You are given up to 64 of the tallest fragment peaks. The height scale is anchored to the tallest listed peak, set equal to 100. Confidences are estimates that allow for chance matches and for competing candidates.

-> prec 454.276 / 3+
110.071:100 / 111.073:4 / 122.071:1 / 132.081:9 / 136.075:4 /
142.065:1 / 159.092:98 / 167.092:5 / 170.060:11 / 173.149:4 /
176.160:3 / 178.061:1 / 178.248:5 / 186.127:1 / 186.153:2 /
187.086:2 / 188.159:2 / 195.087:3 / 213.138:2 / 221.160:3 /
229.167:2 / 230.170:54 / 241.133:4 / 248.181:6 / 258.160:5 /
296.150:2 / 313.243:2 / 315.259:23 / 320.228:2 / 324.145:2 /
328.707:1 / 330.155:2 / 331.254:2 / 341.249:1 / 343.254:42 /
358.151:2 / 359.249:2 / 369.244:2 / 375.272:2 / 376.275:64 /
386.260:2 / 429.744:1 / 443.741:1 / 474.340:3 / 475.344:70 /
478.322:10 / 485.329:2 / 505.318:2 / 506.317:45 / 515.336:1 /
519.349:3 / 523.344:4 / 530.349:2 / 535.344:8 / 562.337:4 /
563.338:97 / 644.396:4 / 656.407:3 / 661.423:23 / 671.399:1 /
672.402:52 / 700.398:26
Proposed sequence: (tmt)-LYGHWVK(tmt) 0.95
Modifications: a TMT 6/10/11-plex tag on the N-terminus and a TMT 6/10/11-plex tag on K7
Chemical formula: C61[13C]8H103N13[15N]2O13
Intensity explained: 87%
Cleavages seen: 6 of 6
Residues whose order the peaks leave open: none
Assigned peaks:
imm H	110.071
imm W	159.092
b3	563.338
y2	475.344
y1	376.275
cleaved tag	230.170
a4	672.402
b2	506.317
b1	343.254
b4	700.398
a1	315.259
y3	661.423
a2	478.322
a3	535.344
int GH-CO	167.092
y3-NH3	644.396
imm Y	136.075
int GH	195.087
y1-NH3	359.249
int HW-CO	296.150
int YGH	358.151
int HW	324.145
b5++	443.741

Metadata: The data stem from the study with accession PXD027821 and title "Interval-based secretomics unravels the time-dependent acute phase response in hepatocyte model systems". Sample from Homo sapiens. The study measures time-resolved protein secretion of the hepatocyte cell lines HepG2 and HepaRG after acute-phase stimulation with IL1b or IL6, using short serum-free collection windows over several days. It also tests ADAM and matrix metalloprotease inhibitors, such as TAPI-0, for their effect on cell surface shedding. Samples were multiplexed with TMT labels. Recorded for this sample: material: secretome (cell culture supernatant). For digestion, trypsin was used. Mass spectrometer: Q Exactive.